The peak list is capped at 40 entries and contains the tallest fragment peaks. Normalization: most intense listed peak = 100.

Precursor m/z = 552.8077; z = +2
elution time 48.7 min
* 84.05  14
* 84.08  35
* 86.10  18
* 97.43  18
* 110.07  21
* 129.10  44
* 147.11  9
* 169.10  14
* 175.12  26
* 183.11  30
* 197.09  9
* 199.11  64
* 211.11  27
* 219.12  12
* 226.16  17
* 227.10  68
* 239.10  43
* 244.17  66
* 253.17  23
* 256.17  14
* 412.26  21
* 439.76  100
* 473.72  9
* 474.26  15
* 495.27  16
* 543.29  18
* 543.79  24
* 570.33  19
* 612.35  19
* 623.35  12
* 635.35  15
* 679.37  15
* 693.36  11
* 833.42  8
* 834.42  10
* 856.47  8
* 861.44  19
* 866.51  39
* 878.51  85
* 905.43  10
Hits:
* PEPT[Dehydrated]KSAPAPK, probability 85%
Modifications: dehydration on T4; Elemental formula: C50H81N13O15; Calculated monoisotopic mass: 1103.5975 Da; Error: +3.0 ppm; Intensity explained: 58%; Cleavages seen: 5 of 10; Species: Mus musculus; Measured neutral mass: 1103.601 Da; Order not fixed by the main ion series: P1-E2, P3-K5, S6-A7, P8-A9
Annotated peaks: 147.11 is y1, 244.17 is y2, 412.26 is y4, 570.33 is y6, 878.51 is y9, 439.76 is y9++, 227.10 is b2, 693.36 is b7, 861.44 is b9, 129.10 is y1-H2O, 226.16 is y2-H2O, 495.27 is y10-H2O++, 199.11 is a2, 169.10 is int. AP, 84.05 is immonium E-H2O, 84.08 is immonium K-NH3

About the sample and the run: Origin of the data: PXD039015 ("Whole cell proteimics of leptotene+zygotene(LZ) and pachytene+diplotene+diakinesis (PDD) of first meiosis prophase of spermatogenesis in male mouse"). Derived from Mus musculus. Protein cleavage by trypsin. Acquired on Q Exactive Plus with HCD.